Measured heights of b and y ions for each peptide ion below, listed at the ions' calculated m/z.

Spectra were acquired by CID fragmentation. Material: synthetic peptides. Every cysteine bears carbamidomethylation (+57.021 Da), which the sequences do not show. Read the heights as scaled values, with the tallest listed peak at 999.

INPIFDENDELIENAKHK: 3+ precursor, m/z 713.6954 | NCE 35
  228.1343:46 [b2]
  242.1555:2 [y4 2+]
  284.1717:6 [y2]
  299.1770:2 [y5 2+]
  325.1870:7 [b3]
  412.2667:6 [y3]
  420.2403:1 [y7 2+]
  438.2711:17 [b4]
  483.3038:1 [y4]
  541.3036:5 [y9 2+]
  585.3395:12 [b5]
  597.3467:8 [y5]
  655.8386:10 [y11 2+]
  700.3665:2 [b6]
  720.3599:2 [y12 2+]
  726.3893:2 [y6]
  777.8734:59 [y13 2+]
  829.4091:2 [b7]
  839.4734:5 [y7]
  851.4076:154 [y14 2+]
  943.4520:3 [b8]
  952.5574:4 [y8]
  956.4760:999 [y16 2+]
  996.9867:3 [b17 2+]
  1013.4974:11 [y17 2+]
  1058.4789:1 [b9]
  1081.6000:2 [y9]
  1187.5215:1 [b10]
  1196.6270:1 [y10]
  1300.6056:1 [b11]
  1310.6699:1 [y11]
  1413.6897:1 [b12]
  1439.7125:1 [y12]

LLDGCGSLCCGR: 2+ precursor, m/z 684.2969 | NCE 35
  227.1754:205 [b2]
  232.1404:34 [y2]
  342.2024:223 [b3]
  392.1711:322 [y3]
  399.2238:51 [b4]
  405.1733:14 [y7 2+]
  485.1886:170 [y8 2+]
  513.6993:174 [y9 2+]
  552.2017:866 [y4]
  559.2545:105 [b5]
  571.2128:709 [y10 2+]
  616.2759:106 [b6]
  627.7548:442 [y11 2+]
  665.2858:274 [y5]
  703.3079:91 [b7]
  752.3178:305 [y6]
  809.3393:999 [y7]
  816.3920:324 [b8]
  969.3699:241 [y8]
  976.4227:107 [b9]
  1026.3914:683 [y9]
  1136.4534:61 [b10]
  1141.4183:839 [y10]
  1193.4747:97 [b11]
  1254.5024:34 [y11]

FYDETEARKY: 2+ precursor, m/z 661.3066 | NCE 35
  310.1761:94 [y2]
  311.1390:243 [b2]
  333.6821:3 [y5 2+]
  384.2060:56 [y6 2+]
  426.1660:406 [b3]
  448.7273:172 [y7 2+]
  466.2773:158 [y3]
  506.2407:741 [y8 2+]
  506.7222:741 [b8 2+]
  537.3143:578 [y4]
  555.2086:101 [b4]
  570.7697:180 [b9 2+]
  587.7724:579 [y9 2+]
  666.3569:164 [y5]
  767.4046:745 [y6]
  785.2988:48 [b6]
  856.3359:17 [b7]
  896.4472:500 [y7]
  1011.4742:999 [y8]
  1012.4371:574 [b8]
  1140.5320:48 [b9]
  1174.5375:42 [y9]

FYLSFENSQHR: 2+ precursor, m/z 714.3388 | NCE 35
  311.1390:304 [b2]
  312.1779:191 [y2]
  321.1593:11 [y5 2+]
  424.2231:97 [b3]
  440.2365:103 [y3]
  459.2148:65 [y7 2+]
  502.7309:464 [y8 2+]
  511.2551:114 [b4]
  527.2685:362 [y4]
  559.2729:921 [y9 2+]
  627.2829:41 [b10 2+]
  640.8046:320 [y10 2+]
  641.3114:588 [y5]
  658.3235:106 [b5]
  770.3540:590 [y6]
  787.3661:63 [b6]
  901.4091:52 [b7]
  917.4224:646 [y7]
  988.4411:58 [b8]
  1004.4544:999 [y8]
  1116.4996:44 [b9]
  1117.5385:413 [y9]
  1253.5586:151 [b10]
  1280.6018:54 [y10]

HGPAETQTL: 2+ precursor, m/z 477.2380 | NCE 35
  195.0876:3 [b2]
  233.1496:304 [y2]
  297.1375:4 [b6 2+]
  361.1668:71 [b7 2+]
  361.2082:71 [y3]
  363.1775:31 [b4]
  411.6907:999 [b8 2+]
  462.2558:297 [y4]
  492.2201:424 [b5]
  591.2985:26 [y5]
  593.2678:69 [b6]
  662.3356:1 [y6]
  721.3264:495 [b7]
  759.3883:2 [y7]
  816.4098:1 [y8]
  822.3741:308 [b8]

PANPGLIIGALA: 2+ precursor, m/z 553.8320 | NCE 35
  203.1390:109 [y2]
  283.1401:294 [b3]
  331.1976:219 [y4]
  437.2143:13 [b5]
  444.2816:778 [y5]
  663.3824:999 [b7]
  670.4498:6 [y7]
  776.4665:330 [b8]
  824.5240:371 [y9]
  833.4880:18 [b9]
  904.5251:443 [b10]
  1017.6091:36 [b11]

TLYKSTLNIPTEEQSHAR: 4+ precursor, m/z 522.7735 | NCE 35
  157.4205:7 [y4 3+]
  175.1190:18 [y1]
  192.1111:2 [y3 2+]
  200.1067:13 [y5 3+]
  215.1390:102 [b2]
  243.1209:4 [y6 3+]
  246.1561:17 [y2]
  253.6523:8 [b4 2+]
  286.1351:3 [y7 3+]
  297.1683:25 [b5 2+]
  352.1686:321 [y9 3+]
  364.1777:10 [y6 2+]
  378.2024:11 [b3]
  383.2150:32 [y3]
  404.2342:46 [b7 2+]
  427.8776:13 [y11 3+]
  461.2556:119 [b8 2+]
  465.5723:19 [y12 3+]
  470.2470:136 [y4]
  479.2229:104 [y8 2+]
  499.2548:50 [y13 3+]
  506.2973:162 [b4]
  517.7977:9 [b9 2+]
  528.2655:72 [y14 3+]
  566.3240:36 [b10 2+]
  584.2913:73 [y10 2+]
  593.3293:36 [b5]
  614.9792:82 [b16 3+]
  616.8479:17 [b11 2+]
  625.3183:999 [y16 3+]
  638.6583:17 [b17 3+]
  641.3127:179 [y11 2+]
  681.3692:7 [b12 2+]
  694.3770:21 [b6]
  727.3482:85 [y6]
  748.3786:14 [y13 2+]
  791.8947:7 [y14 2+]
  807.4611:36 [b7]
  856.3907:49 [y7]
  921.5040:183 [b8]
  937.4738:1 [y16 2+]
  957.4385:42 [y8]
  957.4838:42 [b17 2+]
  1034.5880:53 [b9]

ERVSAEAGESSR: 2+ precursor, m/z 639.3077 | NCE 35
  262.1510:16 [y2]
  286.1510:74 [b2]
  303.6457:7 [y6 2+]
  349.1830:228 [y3]
  368.1670:11 [y7 2+]
  372.1878:10 [b7 2+]
  385.2194:16 [b3]
  400.6985:8 [b8 2+]
  447.2016:12 [y9 2+]
  465.2198:6 [b9 2+]
  472.2514:15 [b4]
  478.2256:22 [y4]
  496.7358:4 [y10 2+]
  535.2471:76 [y5]
  543.2885:42 [b5]
  552.2518:1 [b11 2+]
  574.7864:999 [y11 2+]
  606.2842:418 [y6]
  672.3311:225 [b6]
  735.3268:78 [y7]
  743.3682:49 [b7]
  800.3897:56 [b8]
  806.3639:77 [y8]
  893.3959:149 [y9]
  929.4323:247 [b9]
  992.4644:193 [y10]
  1016.4644:40 [b10]
  1103.4963:39 [b11]
  1148.5654:2 [y11]

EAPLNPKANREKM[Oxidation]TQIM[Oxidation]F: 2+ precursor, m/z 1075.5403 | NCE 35
  313.1216:16 [y2]
  411.2238:19 [b4]
  426.2057:78 [y3]
  525.2667:79 [b5]
  546.3015:2 [b10 2+]
  554.2643:17 [y4]
  622.3195:11 [b6]
  655.3120:83 [y5]
  665.3181:6 [y10 2+]
  700.8367:7 [y11 2+]
  748.3879:17 [b13 2+]
  750.4145:19 [b7]
  764.8842:37 [y12 2+]
  798.9117:52 [b14 2+]
  802.3474:108 [y6]
  813.4105:390 [y13 2+]
  821.4516:65 [b8]
  862.9410:382 [b15 2+]
  870.4320:199 [y14 2+]
  919.4831:787 [b16 2+]
  926.9741:30 [y15 2+]
  930.4423:159 [y7]
  935.4945:108 [b9]
  975.5004:999 [y16 2+]
  993.0008:724 [b17 2+]
  1059.4850:53 [y8]
  1091.5956:102 [b10]
  1215.5861:48 [y9]
  1220.6382:211 [b11]
  1329.6290:128 [y10]
  1348.7332:312 [b12]
  1400.6661:173 [y11]
  1495.7686:118 [b13]
  1528.7610:18 [y12]
  1596.8163:48 [b14]
  1625.8138:257 [y13]
  1724.8749:30 [b15]
  1739.8567:29 [y14]
  1837.9589:13 [b16]
  1852.9408:3 [y15]
  1949.9935:1 [y16]

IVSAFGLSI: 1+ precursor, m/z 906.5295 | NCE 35
  300.1918:43 [b3]
  332.2180:20 [y3]
  371.2289:43 [b4]
  389.2395:63 [y4]
  518.2973:179 [b5]
  536.3079:168 [y5]
  575.3188:268 [b6]
  607.3450:70 [y6]
  688.4028:999 [b7]
  694.3770:205 [y7]
  775.4349:536 [b8]
  793.4454:168 [y8]

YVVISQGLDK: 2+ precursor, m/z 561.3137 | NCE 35
  262.1397:31 [y2]
  263.1390:386 [b2]
  324.1716:1 [y6 2+]
  362.2074:210 [b3]
  375.2238:8 [y3]
  380.7136:1 [y7 2+]
  430.2478:60 [y8 2+]
  432.2453:62 [y4]
  475.2915:112 [b4]
  479.7820:3 [y9 2+]
  647.3359:396 [y6]
  690.3821:27 [b6]
  747.4036:10 [b7]
  760.4199:437 [y7]
  859.4883:999 [y8]
  860.4876:392 [b8]
  958.5568:14 [y9]
  975.5146:28 [b9]

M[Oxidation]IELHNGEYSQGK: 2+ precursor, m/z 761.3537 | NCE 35
  261.1267:126 [b2]
  332.1928:69 [y3]
  356.1690:10 [y6 2+]
  377.6812:3 [b6 2+]
  390.1693:286 [b3]
  419.2249:175 [y4]
  441.7012:4 [y8 2+]
  470.7133:19 [b8 2+]
  503.2534:102 [b4]
  510.2307:128 [y9 2+]
  552.2449:33 [b9 2+]
  566.7727:112 [y10 2+]
  582.2882:341 [y5]
  595.7610:34 [b10 2+]
  631.2940:263 [y11 2+]
  640.3123:292 [b5]
  659.7902:15 [b11 2+]
  687.8361:86 [y12 2+]
  688.3010:86 [b12 2+]
  711.3308:98 [y6]
  754.3552:148 [b6]
  768.3522:216 [y7]
  811.3767:59 [b7]
  882.3952:889 [y8]
  940.4193:260 [b8]
  1019.4541:999 [y9]
  1103.4827:290 [b9]
  1132.5382:551 [y10]
  1190.5146:101 [b10]
  1261.5808:337 [y11]
  1318.5732:161 [b11]
  1374.6648:29 [y12]
  1375.5947:65 [b12]

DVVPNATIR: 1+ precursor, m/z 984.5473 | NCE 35
  288.2030:7 [y2]
  314.1711:1 [b3]
  389.2507:9 [y3]
  411.2238:7 [b4]
  460.2878:18 [y4]
  525.2667:1 [b5]
  574.3307:10 [y5]
  596.3038:21 [b6]
  671.3835:89 [y6]
  697.3515:16 [b7]
  770.4519:47 [y7]
  810.4356:10 [b8]
  869.5203:999 [y8]

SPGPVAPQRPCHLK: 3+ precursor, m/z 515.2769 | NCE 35
  147.1128:2 [y1]
  185.0921:61 [b2]
  199.1315:1 [y3 2+]
  242.1135:41 [b3]
  260.1969:7 [y2]
  327.6732:1 [y5 2+]
  339.1663:2 [b4]
  397.2558:7 [y3]
  405.7238:3 [y6 2+]
  438.2347:12 [b5]
  445.7458:23 [b9 2+]
  469.7531:10 [y7 2+]
  509.2718:159 [b6]
  518.2795:45 [y8 2+]
  553.7980:182 [y9 2+]
  557.2864:1 [y4]
  574.2875:6 [b11 2+]
  603.3322:256 [y10 2+]
  606.3246:4 [b7]
  642.8170:42 [b12 2+]
  651.8586:478 [y11 2+]
  654.3392:16 [y5]
  680.3693:999 [y12 2+]
  699.3589:99 [b13 2+]
  728.8957:45 [y13 2+]
  810.4403:4 [y6]
  890.4843:3 [b9]
  938.4989:1 [y7]
  1035.5516:3 [y8]
  1106.5887:1 [y9]
  1147.5677:1 [b11]
  1205.6572:1 [y10]